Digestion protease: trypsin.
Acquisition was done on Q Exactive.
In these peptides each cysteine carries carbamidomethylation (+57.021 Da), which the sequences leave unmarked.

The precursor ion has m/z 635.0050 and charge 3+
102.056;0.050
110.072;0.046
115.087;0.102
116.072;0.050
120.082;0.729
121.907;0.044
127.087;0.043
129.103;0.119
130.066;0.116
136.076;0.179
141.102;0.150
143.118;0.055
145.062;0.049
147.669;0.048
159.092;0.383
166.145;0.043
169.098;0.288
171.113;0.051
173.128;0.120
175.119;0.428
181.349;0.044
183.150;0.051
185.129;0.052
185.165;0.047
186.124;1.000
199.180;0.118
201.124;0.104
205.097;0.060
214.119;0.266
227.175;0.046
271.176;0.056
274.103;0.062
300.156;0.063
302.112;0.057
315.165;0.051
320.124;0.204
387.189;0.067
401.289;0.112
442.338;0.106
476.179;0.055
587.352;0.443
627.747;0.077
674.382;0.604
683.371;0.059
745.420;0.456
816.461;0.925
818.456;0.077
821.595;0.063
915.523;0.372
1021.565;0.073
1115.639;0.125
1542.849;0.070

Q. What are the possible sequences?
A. NVSDWSVSIVAASGEIIR - secure, 99%

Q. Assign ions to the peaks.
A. {"175.119": "y1+", "401.289": "y3+", "587.352": "y5+", "674.382": "y6+", "745.420": "y7+", "816.461": "y8+", "915.523": "y9+", "1115.639": "y11+", "214.119": "b2+", "271.176": "y2-NH3+", "186.124": "a2+", "143.118": "int(VA-CO)", "145.062": "int(SG)", "171.113": "int(VA)", "173.128": "int(SI-CO)", "199.180": "int(II-CO)", "201.124": "int(SI)", "227.175": "int(II)", "274.103": "int(SGE)", "300.156": "int(GEI)", "302.112": "int(DW)", "387.189": "int(SGEI)", "476.179": "int(SDWS)", "102.056": "E immonium", "159.092": "W immonium"}